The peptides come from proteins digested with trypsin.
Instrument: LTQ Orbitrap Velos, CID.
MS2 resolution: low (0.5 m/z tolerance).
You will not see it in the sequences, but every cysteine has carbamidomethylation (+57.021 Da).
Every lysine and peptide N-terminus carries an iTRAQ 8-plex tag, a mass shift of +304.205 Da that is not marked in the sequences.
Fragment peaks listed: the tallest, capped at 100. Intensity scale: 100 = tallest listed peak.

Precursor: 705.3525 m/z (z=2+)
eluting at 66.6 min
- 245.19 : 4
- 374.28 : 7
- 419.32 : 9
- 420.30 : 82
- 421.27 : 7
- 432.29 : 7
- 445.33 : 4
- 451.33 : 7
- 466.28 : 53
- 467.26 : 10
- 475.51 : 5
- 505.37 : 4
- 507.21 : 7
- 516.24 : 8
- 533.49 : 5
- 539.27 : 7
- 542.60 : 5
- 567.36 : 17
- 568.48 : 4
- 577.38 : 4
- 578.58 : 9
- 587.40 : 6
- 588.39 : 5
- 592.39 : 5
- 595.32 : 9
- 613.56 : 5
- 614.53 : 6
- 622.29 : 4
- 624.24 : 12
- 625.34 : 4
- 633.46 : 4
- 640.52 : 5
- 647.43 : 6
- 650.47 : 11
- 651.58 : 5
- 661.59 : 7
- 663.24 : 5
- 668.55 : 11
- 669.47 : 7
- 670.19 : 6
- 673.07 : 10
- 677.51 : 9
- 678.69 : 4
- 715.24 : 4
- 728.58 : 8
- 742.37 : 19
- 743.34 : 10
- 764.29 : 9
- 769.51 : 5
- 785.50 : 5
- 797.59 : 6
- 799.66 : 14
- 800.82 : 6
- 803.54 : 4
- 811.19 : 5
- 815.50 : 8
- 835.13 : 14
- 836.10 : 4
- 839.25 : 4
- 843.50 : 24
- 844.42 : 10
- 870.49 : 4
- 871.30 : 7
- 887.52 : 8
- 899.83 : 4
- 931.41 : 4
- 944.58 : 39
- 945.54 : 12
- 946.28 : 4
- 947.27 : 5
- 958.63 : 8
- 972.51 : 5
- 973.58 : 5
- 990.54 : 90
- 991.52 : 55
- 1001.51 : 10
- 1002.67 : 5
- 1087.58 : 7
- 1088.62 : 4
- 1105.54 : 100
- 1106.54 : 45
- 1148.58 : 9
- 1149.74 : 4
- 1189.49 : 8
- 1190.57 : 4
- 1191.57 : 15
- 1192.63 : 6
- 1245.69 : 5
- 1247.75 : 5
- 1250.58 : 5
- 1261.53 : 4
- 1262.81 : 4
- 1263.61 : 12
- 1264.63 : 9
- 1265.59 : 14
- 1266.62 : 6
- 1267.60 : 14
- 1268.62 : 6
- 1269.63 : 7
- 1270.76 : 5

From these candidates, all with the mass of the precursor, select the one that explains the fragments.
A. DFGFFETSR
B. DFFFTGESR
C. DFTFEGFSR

C (DFTFEGFSR).

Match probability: 0.99
Ions assigned: 245.19 is y2-17, 420.30 is b1, 421.27 is b1+i, 466.28 is y4, 467.26 is y4+i, 539.27 is a2, 567.36 is b2, 568.48 is b2+i, 577.38 is y5-18, 595.32 is y5, 650.47 is b3-18, 651.58 is b3-18+i, 668.55 is b3, 742.37 is y6, 743.34 is y6+i, 815.50 is b4, 843.50 is y7, 844.42 is y7+i, 944.58 is b5, 945.54 is b5+i, 972.51 is y8-18, 990.54 is y8, 991.52 is y8+i, 1001.51 is b6, 1002.67 is b6+i, 1148.58 is b7, 1149.74 is b7+i